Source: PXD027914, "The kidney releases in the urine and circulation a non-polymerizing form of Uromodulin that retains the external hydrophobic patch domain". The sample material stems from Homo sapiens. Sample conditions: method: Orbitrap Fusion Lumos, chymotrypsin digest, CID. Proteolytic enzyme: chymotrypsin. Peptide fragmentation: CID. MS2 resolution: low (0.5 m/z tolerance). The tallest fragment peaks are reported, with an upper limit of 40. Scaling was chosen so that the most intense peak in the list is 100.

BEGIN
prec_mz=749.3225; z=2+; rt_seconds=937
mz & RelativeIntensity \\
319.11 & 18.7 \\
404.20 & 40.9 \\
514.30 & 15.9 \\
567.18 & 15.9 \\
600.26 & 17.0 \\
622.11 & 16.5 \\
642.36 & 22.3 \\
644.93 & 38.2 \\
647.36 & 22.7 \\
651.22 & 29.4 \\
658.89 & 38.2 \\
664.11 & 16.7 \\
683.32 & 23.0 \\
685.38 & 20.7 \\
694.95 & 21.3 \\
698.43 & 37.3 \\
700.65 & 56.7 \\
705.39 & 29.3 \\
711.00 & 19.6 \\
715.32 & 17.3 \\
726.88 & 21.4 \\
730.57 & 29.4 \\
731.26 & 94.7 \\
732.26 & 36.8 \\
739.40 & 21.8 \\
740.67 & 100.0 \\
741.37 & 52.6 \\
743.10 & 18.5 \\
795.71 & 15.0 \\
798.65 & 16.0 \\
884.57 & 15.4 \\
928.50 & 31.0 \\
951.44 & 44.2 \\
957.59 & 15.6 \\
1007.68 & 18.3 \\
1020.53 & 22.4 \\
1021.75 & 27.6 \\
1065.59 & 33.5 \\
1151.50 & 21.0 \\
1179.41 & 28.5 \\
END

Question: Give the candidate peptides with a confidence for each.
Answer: C[+57.0215]SVMHEALHNHY
Estimated confidence: very high, 99%

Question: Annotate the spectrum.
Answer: y5+ (683.32); y8+ (1020.53); y9+ (1151.50); b8+ (928.50); b9+ (1065.59); b10+ (1179.41); b11++ (658.89); y2+ or a3+ (319.11); parent-H2O++ (740.67)

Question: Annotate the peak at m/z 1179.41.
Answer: Assignment for m/z 1179.41: b10+, i.e. the first 10 residues (CSVMHEALHN), charge 1+.

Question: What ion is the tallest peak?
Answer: The signal at m/z 740.67 is annotated parent-H2O++: the whole peptide after loss of water.